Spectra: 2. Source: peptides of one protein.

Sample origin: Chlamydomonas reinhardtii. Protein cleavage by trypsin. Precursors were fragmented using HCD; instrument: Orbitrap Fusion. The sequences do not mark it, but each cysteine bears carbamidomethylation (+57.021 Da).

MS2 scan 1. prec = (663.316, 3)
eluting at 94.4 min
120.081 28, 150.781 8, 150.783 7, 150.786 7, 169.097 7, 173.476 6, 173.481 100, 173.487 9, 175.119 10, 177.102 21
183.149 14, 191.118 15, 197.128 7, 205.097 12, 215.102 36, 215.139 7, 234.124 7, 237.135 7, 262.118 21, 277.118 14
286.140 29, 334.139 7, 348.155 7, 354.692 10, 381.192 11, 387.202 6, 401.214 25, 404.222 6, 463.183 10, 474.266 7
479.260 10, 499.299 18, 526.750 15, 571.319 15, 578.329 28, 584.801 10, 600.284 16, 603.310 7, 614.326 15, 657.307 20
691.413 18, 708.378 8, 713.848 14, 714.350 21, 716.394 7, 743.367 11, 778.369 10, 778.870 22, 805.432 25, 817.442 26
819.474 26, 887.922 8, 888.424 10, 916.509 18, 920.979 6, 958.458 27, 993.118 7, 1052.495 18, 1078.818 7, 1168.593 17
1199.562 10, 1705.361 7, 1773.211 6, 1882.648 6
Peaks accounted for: 175.119 is y1 | 401.214 is y3 | 571.319 is y5 | 708.378 is y6 | 354.692 is y6²⁺ | 805.432 is y7 | 1052.495 is y9 | 526.750 is y9²⁺ | 1199.562 is y10 | 600.284 is y10²⁺ | 657.307 is y11²⁺ | 713.848 is y12²⁺ | 778.369 is y13²⁺ | 215.102 is b2 | 286.140 is b3 | 334.139 is internal DAF | 348.155 is internal AFE | 463.183 is internal DAFE | 120.081 is imm F | 714.350 is y12²⁺ iso1
Likeliest peptide: VDAFEINFSCPHGLPER (0.99)
Likely interfering peptide: GFGFVTLEANAAK [z=2] - 205.097 is b2 | 262.118 is b3 | 474.266 is y5 | 603.310 is y6 | 716.394 is y7 | 817.442 is y8 | 916.509 is y9

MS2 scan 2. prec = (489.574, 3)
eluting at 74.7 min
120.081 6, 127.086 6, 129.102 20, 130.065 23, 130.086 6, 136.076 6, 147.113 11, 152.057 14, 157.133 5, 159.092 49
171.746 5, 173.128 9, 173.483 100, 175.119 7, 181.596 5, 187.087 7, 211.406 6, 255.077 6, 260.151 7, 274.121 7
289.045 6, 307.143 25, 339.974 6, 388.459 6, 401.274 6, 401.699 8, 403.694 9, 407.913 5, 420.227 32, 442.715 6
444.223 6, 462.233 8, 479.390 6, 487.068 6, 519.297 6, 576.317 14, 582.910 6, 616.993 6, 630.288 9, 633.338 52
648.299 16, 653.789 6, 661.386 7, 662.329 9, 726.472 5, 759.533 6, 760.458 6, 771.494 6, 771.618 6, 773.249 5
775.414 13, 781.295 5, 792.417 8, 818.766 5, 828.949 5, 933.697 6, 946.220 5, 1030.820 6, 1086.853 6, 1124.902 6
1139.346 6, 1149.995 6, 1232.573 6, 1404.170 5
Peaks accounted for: 147.113 is y1 | 307.143 is y2 | 420.227 is y3 | 519.297 is y4 | 260.151 is y4²⁺ | 576.317 is y5 | 633.338 is y6 | 462.233 is b4 | 648.299 is b6 | 129.102 is y1-H2O | 130.086 is y1-NH3 | 401.699 is y7-NH3²⁺ | 444.223 is b4-H2O | 630.288 is b6-H2O | 120.081 is imm F | 159.092 is imm W
Likeliest peptide: KAFDEGWGGVICK (0.99)

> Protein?
dihydropyrimidine dehydrogenase (NADP(+)) (CHLRE_13g578750v5, A0A2K3D064).

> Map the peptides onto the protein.
KAFDEGWGGVICK (90-102), VDAFEINFSCPHGLPER (186-202).

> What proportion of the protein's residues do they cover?
Sequence coverage: 30/431 residues, 7%.